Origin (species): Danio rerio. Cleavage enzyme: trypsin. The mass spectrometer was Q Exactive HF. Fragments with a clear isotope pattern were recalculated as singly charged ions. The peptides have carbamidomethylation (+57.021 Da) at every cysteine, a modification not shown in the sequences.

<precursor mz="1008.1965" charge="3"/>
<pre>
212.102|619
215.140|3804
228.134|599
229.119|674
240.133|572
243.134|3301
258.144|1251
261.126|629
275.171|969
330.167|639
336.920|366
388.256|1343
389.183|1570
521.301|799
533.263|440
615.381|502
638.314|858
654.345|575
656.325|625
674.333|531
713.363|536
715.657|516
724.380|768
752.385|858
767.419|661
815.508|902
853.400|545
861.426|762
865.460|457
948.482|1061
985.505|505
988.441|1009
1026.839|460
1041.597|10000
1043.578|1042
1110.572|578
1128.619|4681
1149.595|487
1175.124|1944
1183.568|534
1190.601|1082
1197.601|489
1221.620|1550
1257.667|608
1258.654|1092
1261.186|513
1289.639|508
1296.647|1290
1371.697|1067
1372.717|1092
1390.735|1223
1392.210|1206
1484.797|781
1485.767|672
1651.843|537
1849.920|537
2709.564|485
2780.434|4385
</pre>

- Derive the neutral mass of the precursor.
  Computed: 3021.568 Da. Method: (m/z − 1.00728) × 3.

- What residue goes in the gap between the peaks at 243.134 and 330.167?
  A gap of 87.033 fits serine (S), residue mass 87.032.

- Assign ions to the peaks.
  275.171	y2
388.256	y3
615.381	y5
815.508	y7
1041.597	y9
521.301	y9++
1257.667	y11
1371.697	y12
1484.797	y13
1175.124	y20++
2780.434	y25
1390.735	y25++
243.134	b2
330.167	b3
674.333	b7
1128.619	b11
713.363	b13++
1651.843	b15
258.144	y2-NH3
656.325	b7-H2O
215.140	a2
228.134	internal-LN
229.119	internal-EV
654.345	internal-PESLNI

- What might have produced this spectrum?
  1. LESSSGILEVLHCILNESPESLNIIQK - high

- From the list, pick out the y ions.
  y2, y3, y5, y7, y9, y11, y12, y13, y20 and y25.

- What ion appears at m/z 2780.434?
  m/z 2780.434 is y25: the last 25 residues (SSSGILEVLHCILNESPESLNIIQK), charge 1+.